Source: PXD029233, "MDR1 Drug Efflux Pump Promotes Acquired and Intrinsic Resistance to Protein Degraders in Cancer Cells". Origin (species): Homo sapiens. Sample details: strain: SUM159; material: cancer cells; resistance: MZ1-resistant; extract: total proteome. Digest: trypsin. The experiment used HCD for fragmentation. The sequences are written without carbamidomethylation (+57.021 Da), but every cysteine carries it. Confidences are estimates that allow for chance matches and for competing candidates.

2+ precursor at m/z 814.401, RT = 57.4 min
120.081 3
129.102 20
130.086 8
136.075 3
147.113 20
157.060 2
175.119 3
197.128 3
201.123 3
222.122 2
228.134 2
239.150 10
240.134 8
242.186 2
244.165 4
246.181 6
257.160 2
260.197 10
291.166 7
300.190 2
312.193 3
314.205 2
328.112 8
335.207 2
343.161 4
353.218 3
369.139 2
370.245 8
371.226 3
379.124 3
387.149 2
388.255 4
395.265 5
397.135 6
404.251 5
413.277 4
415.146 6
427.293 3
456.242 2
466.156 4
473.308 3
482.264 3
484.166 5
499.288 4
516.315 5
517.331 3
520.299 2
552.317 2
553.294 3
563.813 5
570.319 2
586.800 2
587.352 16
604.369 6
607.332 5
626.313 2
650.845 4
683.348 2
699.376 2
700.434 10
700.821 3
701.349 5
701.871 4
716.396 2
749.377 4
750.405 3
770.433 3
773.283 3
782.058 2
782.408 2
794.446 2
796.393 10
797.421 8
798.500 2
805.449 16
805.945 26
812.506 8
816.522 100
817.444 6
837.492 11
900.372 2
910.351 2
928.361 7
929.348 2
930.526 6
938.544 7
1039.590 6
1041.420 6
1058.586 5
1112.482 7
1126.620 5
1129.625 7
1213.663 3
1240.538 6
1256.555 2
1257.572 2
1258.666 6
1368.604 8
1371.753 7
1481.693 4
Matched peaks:
y1+ +K 147.113
y2+ +L 260.197
y3+ +Q 388.255
y4+ +Q 516.315
y5+ +A 587.352
y6+ +L 700.434
y7+ +H 837.492
y8+ +T 938.544
y9+ +T 1039.590
y9++ 520.299
y10+ +S 1126.620
y10++ 563.813
y11+ +S 1213.663
y11++ 607.332
y12++ +S 650.845
b3+ +(pyro)-QDT 328.112
b4+ +S 415.146
b9+ 928.361
b11+ +LA 1112.482
b12+ +Q 1240.538
b13+ +Q 1368.604
b14+ +L 1481.693
y1-H2O+ 129.102
y1-NH3+ 130.086
y2-H2O+ 242.186
y3-H2O+ 370.245
y3-NH3+ 371.226
y4-NH3+ 499.288
y5-NH3+ 570.319
b4-H2O+ 397.135
b5-H2O+ 484.166
b9-H2O+ 910.351
a4+ 387.149
a9+ 900.372
Top candidate: (pyro)-QDTSSSTTHLAQQLK
P(correct): 0.99
Modifications: cyclisation to pyroglutamate on the N-terminus; Explained intensity: 37%; Bonds covered: 12 of 14; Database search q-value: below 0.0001; Protein match: Anillin (ANLN, Q9NQW6)